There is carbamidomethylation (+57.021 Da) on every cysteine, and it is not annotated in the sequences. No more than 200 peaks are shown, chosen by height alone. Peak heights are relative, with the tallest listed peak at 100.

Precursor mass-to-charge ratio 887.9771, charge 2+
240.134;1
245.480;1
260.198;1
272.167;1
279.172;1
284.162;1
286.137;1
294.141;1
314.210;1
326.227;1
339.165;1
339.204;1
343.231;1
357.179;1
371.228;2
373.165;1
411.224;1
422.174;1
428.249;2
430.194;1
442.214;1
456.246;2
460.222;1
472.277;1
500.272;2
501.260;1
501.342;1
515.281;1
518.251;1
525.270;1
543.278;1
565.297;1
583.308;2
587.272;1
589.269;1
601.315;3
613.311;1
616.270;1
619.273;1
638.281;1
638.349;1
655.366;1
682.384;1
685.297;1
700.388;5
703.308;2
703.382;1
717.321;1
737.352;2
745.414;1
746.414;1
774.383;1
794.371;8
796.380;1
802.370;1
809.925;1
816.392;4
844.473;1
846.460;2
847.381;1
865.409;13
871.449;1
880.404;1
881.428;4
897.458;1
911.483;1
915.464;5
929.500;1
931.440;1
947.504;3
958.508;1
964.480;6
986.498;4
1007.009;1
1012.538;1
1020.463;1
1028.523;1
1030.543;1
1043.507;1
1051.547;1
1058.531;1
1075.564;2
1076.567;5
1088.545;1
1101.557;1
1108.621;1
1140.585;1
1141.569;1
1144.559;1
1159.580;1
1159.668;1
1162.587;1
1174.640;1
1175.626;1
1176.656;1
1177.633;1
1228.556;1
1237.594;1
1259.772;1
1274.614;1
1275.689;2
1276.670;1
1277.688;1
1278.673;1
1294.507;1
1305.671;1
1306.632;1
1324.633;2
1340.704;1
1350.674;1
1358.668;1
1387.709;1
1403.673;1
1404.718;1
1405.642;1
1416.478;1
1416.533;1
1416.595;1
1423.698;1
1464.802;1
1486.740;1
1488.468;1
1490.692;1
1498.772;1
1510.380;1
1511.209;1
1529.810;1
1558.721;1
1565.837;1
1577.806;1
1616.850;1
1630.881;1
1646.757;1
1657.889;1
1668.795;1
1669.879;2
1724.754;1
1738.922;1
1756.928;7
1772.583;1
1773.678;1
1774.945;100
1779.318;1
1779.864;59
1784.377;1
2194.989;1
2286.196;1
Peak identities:
260.198	y2
501.342	y4
745.414	y6
846.460	y7
947.504	y8
1075.564	y9
1174.640	y10
1275.689	y11
638.349	y11^2
1404.718	y12
809.925	y13^2
371.228	b3
500.272	b4
601.315	b5
700.388	b6
929.500	b8
1030.543	b9
1159.580	b10
1274.614	b11
1058.531	y9-NH3
1387.709	y12-NH3
1657.889	y14-H2O
583.308	b5-H2O
682.384	b6-H2O
911.483	b8-H2O
456.246	b8-H2O^2
1012.538	b9-H2O
1141.569	b10-H2O
343.231	a3
472.277	a4
1774.945	p
Proposed peptides:
1. VGK(hib)ETVQTTEDQILK, 0.40
2. anything else, 0.60

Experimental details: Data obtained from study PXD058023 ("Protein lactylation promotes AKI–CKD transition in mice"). Sample organism: Mus musculus. Conditions of this sample: material: kidney. enzyme=trypsin. Mass spectrometer used: timsTOF Pro. The peak lists were processed by MaxQuant, which moves fragments of known charge to their 1+ m/z.